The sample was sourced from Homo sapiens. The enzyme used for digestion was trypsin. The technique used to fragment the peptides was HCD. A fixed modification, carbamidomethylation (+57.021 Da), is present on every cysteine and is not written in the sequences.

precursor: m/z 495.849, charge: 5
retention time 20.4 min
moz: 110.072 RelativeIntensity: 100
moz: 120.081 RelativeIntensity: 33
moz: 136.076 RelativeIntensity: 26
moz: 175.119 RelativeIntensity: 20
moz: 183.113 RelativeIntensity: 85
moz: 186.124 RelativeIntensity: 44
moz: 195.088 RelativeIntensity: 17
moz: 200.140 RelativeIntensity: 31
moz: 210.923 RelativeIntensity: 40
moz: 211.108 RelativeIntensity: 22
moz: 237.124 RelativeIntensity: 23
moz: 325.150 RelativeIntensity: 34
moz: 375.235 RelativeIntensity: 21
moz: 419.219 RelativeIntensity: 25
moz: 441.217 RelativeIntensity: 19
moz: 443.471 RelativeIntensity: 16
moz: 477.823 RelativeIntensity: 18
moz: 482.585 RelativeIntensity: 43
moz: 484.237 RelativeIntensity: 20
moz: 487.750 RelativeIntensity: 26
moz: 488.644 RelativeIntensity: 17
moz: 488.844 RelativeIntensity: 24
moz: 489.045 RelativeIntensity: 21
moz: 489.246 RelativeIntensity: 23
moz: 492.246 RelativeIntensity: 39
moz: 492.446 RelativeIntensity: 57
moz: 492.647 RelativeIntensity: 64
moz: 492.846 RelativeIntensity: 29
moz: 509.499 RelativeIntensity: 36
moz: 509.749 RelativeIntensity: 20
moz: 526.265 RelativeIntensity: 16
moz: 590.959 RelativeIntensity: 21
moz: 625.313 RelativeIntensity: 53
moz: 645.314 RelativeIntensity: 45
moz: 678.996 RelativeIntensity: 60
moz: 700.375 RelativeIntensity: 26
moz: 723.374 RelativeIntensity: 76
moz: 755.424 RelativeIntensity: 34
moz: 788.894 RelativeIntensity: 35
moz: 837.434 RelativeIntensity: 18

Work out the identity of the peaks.
| m/z | ion |
|---|---|
| 175.12 | y1 |
| 375.24 | y3 |
| 700.38 | y6 |
| 837.43 | y7 |
| 419.22 | y7(2+) |
| 487.75 | y8(2+) |
| 625.31 | y10(2+) |
| 723.37 | y12(2+) |
| 482.59 | y12(3+) |
| 788.89 | y13(2+) |
| 526.27 | y13(3+) |
| 590.96 | y15(3+) |
| 645.31 | y16(3+) |
| 679.00 | y17(3+) |
| 211.11 | b2-NH3 |
| 325.15 | b3-NH3 |
| 441.22 | b8-H2O(2+) |
| 200.14 | a2 |
| 492.25 | p-H2O(5+) |
| 492.45 | p-NH3(5+) |
| 195.09 | int. GH |
| 110.07 | imm H |
| 120.08 | imm F |
| 136.08 | imm Y |
| 492.65 | p-NH3(5+) isotope |
| 492.85 | p-NH3(5+) 2nd isotope |

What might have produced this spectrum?
1. QVNVTYGHMPVFQHHTSHTVR [0.99]

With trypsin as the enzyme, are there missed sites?
None present.

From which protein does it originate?
Zinc finger protein 565 (ZNF565, Q8N9K5), residues 177 to 197.

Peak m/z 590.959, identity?
Assignment for m/z 590.959: y15(3+), i.e. the last 15 residues (GHMPVFQHHTSHTVR), charge 3+.

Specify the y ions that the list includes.
y1, y3, y6, y7, y8, y10, y12, y13, y15, y16 and y17.